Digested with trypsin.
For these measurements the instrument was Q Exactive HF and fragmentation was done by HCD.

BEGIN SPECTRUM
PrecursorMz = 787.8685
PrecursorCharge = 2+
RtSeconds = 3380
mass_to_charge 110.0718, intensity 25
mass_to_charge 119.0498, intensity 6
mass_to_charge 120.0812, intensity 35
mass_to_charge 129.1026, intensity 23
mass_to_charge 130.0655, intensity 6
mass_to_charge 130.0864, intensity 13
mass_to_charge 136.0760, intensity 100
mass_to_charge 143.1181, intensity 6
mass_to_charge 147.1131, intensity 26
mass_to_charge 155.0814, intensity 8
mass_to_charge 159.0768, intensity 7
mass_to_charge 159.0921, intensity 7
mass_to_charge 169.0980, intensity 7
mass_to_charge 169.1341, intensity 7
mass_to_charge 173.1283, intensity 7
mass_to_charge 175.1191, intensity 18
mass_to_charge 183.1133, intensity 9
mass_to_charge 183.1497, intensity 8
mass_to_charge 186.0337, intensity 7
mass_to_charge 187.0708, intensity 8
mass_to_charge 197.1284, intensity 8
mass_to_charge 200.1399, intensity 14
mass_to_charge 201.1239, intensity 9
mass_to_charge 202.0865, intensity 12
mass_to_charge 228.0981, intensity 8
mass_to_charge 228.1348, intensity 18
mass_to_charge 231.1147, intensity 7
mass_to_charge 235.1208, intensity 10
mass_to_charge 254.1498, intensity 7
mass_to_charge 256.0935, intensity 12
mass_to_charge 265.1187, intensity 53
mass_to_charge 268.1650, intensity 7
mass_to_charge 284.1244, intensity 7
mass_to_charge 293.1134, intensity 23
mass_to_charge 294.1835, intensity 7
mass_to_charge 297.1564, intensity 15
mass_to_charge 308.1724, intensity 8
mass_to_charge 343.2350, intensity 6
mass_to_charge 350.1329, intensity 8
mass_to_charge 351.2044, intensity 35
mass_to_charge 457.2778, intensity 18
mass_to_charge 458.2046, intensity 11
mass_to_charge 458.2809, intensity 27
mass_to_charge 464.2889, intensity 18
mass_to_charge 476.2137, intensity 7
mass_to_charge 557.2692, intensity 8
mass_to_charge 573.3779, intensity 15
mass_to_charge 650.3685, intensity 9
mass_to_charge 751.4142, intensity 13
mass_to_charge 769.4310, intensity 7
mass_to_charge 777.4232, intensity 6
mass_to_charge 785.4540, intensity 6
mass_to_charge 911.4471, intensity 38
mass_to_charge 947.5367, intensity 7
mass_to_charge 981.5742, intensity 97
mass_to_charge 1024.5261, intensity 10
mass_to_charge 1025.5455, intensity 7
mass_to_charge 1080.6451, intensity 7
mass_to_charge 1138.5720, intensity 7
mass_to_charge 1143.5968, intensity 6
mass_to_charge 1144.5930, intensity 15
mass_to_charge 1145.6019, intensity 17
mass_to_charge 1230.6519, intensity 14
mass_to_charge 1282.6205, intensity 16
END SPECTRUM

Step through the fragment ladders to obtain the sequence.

Precursor: m/z 787.8685; charge: 2+; neutral mass: 1573.722 Da.

The y series is read from the C-terminus and starts from water plus a proton (19.018):
y1 147.1131: +128.0953 = K
y2 294.1835: +147.0704 = F
y3 351.2044: +57.0209 = G
y4 464.2889: +113.0845 = L/I
y5 650.3685: +186.0796 = W
y6 751.4142: +101.0457 = T
y7 911.4471: +160.0329 = C(+57.02)
y8 1024.5261: +113.0790 = L/I
y9 1138.5720: +114.0459 = N
y11 1282.6205: +144.0485 = perhaps G + S (order unknown)
From the last y ion to the intact peptide (MH+): 292.11 = perhaps E + Y (order unknown)

Take a proton (1.007) as the start and read the b series from the N-terminus:
b2 293.1134: +292.1061 = perhaps E + Y (order unknown)
b3 350.1329: +57.0195 = G

Joining the ladders at b 350.1329 and y 1138.5720: 87.03 = S

The steps fix [292.1061 Da]GSNLC(+57.02)TWLGFK, where a mass stands for residues that they leave open. Leu and Ile weigh the same, so both are written L.

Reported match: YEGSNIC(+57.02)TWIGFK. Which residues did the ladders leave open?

292.1061 = YE (calculated 292.106)
Its calculated mass is 1573.724 Da, and the precursor gives 1573.722.

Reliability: 99%
Ion assignments: {"120.0812": "immonium F", "129.1026": "y1-H2O", "130.0864": "y1-NH3", "136.0760": "immonium Y", "147.1131": "y1", "159.0768": "internal EG-CO", "159.0921": "immonium W", "187.0708": "internal EG", "200.1399": "internal NI-CO", "228.1348": "internal NI", "265.1187": "a2", "293.1134": "b2", "294.1835": "y2", "350.1329": "b3", "351.2044": "y3", "464.2889": "y4", "650.3685": "y5", "751.4142": "y6", "911.4471": "y7", "1024.5261": "y8", "1138.5720": "y9", "1282.6205": "y11"}